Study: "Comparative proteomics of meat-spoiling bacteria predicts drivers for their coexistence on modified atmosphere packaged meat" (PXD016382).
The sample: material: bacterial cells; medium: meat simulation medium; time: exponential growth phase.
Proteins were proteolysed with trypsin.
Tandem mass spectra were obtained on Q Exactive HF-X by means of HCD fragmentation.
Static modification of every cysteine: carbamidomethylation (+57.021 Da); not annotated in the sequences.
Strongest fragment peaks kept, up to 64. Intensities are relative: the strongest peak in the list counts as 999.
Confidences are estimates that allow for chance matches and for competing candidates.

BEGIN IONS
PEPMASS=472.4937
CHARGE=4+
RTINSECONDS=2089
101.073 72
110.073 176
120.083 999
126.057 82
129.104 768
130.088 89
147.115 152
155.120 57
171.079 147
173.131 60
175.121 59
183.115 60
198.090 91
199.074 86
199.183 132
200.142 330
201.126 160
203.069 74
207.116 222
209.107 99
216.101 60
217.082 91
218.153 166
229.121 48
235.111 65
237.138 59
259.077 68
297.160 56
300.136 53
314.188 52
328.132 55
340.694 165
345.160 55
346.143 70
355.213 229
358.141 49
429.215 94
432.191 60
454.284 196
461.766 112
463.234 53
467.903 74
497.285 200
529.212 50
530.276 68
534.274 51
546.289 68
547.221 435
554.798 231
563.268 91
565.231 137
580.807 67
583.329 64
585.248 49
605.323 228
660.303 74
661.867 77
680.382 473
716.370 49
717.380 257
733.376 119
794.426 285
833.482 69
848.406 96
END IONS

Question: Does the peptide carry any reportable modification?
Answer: No, nothing to report.

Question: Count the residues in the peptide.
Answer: 17 residues.

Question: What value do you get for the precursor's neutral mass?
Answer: The neutral mass is 1885.946 Da, from (m/z − 1.00728) × 4.

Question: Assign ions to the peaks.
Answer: y1+ at 147.115, y2+ at 218.153, y3+ at 355.213, y4+ at 454.284, y5+ at 583.329, y6+ at 680.382, y6++ at 340.694, y7+ at 794.426, y8++ at 461.766, y9++ at 497.285, y10++ at 554.798, y11++ at 605.323, y12++ at 661.867, b2+ at 216.101, b5+ at 565.231, y1-H2O+ at 129.104, y1-NH3+ at 130.088, y2-H2O+ at 200.142, y2-NH3+ at 201.126, y10-NH3++ at 546.289, b2-H2O+ at 198.090, b2-NH3+ at 199.074, b3-H2O+ at 345.160, b3-NH3+ at 346.143, b4-H2O+ at 432.191, b5-H2O+ at 547.221, b6-H2O+ at 660.303, a1+ at 101.073, int(SD) at 203.069, int(SF-CO) at 207.116, int(HA) at 209.107, int(DL) at 229.121, int(SF) at 235.111, int(VH) at 237.138, int(AKN) at 314.188, int(DAKN) at 429.215, int(PEVH) at 463.234, int(PEVHA) at 534.274, immonium H at 110.073, immonium F at 120.083

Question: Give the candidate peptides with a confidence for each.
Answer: {"QSFSDLTDAKNPEVHAK": 0.99}